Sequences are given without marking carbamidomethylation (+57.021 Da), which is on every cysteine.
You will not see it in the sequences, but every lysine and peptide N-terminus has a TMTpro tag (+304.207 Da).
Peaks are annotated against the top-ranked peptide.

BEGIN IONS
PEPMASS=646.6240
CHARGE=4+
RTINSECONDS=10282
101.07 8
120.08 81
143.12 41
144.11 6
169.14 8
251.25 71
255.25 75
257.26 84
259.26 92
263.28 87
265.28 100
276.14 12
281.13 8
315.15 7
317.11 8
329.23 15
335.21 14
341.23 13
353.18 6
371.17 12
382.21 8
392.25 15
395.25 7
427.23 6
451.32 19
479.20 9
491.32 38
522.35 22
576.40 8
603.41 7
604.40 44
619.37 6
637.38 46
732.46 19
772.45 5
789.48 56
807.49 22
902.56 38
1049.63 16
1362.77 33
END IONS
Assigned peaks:
| m/z | ion |
|---|---|
| 451.32 | y1 |
| 522.35 | y2 |
| 637.38 | y3 |
| 807.49 | y5 |
| 392.25 | b1 |
| 491.32 | b2 |
| 604.40 | b3 |
| 732.46 | b4 |
| 789.48 | b5 |
| 902.56 | b6 |
| 1049.63 | b7 |
| 1362.77 | b10 |
| 619.37 | y3-H2O |
| 395.25 | y5-H2O^2+ |
| 772.45 | b5-NH3 |
| 576.40 | a3 |
| 276.14 | internal FQ |
| 427.23 | internal QQGL |
| 120.08 | imm. F |
Best candidate: SVIQGLFQQGLMGIGIDAK [99%]
PTMs: only the fixed ones
Calculated monoisotopic mass: 2582.4751 Da
Mass error: -3.2 ppm
Explained intensity: 42%
Backbone bonds with an ion: 12 of 18
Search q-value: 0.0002
Precursor neutral mass: 2582.467 Da

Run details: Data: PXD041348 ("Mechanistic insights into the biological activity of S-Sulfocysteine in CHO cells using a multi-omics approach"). The sample was taken from Cricetulus griseus. Sample details: run type: fraction series; strain: CHO-K1 GS; material: cells; extract: tryptic peptides, high pH reversed-phase fraction; fraction: fraction 4. Proteolysis was carried out with trypsin. The instrument in this experiment was timsTOF Pro.